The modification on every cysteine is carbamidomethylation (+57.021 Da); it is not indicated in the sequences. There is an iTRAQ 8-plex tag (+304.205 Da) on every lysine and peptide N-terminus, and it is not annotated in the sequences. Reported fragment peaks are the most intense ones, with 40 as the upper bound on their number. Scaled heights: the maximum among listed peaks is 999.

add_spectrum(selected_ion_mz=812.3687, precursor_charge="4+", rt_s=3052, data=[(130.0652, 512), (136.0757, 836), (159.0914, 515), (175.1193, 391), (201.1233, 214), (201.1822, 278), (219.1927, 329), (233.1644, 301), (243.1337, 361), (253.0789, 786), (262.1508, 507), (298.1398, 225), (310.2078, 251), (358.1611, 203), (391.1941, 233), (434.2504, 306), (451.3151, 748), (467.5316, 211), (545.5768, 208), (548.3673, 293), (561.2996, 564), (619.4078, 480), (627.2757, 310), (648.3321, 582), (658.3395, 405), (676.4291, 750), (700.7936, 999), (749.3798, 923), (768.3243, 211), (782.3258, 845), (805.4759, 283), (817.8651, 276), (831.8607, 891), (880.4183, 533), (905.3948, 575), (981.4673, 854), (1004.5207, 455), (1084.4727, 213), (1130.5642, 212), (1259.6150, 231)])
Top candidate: ESHPHDMN[Deamidated]M[Oxidation]YVFIEDVTMTSGIESR [likely]; else ESHPHDM[Oxidation]N[Deamidated]MYVFIEDVTMTSGIESR [unlikely]
Protein's organism: Penaeus vannamei
Peak annotations for the first candidate:
- 136.0757: imm(Y)
- 175.1193: y(1)
- 201.1233: int(VT)
- 243.1337: int(IE)
- 262.1508: y(2)
- 358.1611: int(IED)
- 391.1941: y(3)
- 434.2504: b(1)
- 467.5316: b(9)^3
- 561.2996: y(5)
- 627.2757: b(8)^2
- 648.3321: y(6)
- 658.3395: b(3)
- 700.7936: b(9)^2
- 749.3798: y(7)
- 782.3258: b(10)^2
- 831.8607: b(11)^2
- 880.4183: y(8)
- 905.3948: b(12)^2
- 981.4673: y(9)

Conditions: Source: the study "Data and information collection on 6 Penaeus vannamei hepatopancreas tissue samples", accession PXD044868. Sample source (organism): Penaeus vannamei. The sample: material: hepatopancreas; treatment: white spot syndrome virus infection; time: 12 h post infection. For digestion, trypsin was used. Acquisition was done on Q Exactive HF.